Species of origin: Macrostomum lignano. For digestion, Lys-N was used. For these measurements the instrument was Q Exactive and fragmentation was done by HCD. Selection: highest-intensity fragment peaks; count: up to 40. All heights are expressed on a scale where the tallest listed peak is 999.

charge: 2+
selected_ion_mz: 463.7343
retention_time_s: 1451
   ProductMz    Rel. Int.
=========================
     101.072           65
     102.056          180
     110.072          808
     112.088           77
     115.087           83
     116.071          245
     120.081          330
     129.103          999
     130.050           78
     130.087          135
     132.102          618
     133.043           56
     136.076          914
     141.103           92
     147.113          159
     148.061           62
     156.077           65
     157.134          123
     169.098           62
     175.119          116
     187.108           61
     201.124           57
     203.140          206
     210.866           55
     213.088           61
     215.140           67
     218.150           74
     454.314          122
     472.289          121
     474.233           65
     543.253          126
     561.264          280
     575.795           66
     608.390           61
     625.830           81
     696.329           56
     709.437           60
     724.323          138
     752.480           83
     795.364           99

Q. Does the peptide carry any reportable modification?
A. Negative.

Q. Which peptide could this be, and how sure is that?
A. KGSSNSYAI
Confidence in the match: 99%

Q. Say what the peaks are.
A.
immonium Y	136.08
y1	132.10
b6	561.26
y2	203.14
b7	724.32
b6-H2O	543.25
b8	795.36
b5	474.23
b2-NH3	169.10
a7	696.33

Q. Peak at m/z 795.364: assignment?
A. m/z: 795.364 | Ion: b8 | Description: the first 8 residues (KGSSNSYA), charge 1+

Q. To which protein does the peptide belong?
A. Ribosomal_S7 domain-containing protein (A0A1I8GDL2), residues 177 to 185 (other genes whose proteins hold it: 3).

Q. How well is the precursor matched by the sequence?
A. Error in ppm: +3.8 (calculated m/z 463.7325).